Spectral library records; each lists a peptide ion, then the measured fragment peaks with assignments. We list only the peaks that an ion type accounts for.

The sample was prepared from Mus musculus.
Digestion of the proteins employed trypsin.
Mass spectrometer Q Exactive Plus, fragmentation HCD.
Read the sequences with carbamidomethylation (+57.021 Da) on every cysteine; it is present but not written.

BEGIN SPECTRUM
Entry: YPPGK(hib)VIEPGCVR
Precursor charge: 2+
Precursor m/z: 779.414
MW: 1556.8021
# m/z  Intensität %  Zuordnung
136.076  42  Y immonium
175.120  10  y1
185.165  3  internal VI-CO
213.159  3  internal VI
233.129  40  a2
261.124  14  b2
272.160  3  internal GK(hib)
369.214  22  internal PGK(hib)
414.183  3  internal PGCV
439.256  20  internal VIEP
466.267  9  internal PPGK(hib)
468.283  13  internal PGK(hib)V
565.338  7  internal PPGK(hib)V
571.266  11  y5-NH3
588.294  49  y5
649.357  13  y11++
697.880  67  y12++
699.328  3  y6-H2O
710.413  5  internal PGK(hib)VIE
717.337  18  y6
770.406  3  precursor-H2O++
830.422  35  y7
929.493  28  y8
1143.620  8  y9
1200.649  17  y10
1297.700  100  y11
END SPECTRUM
Reliability: 90%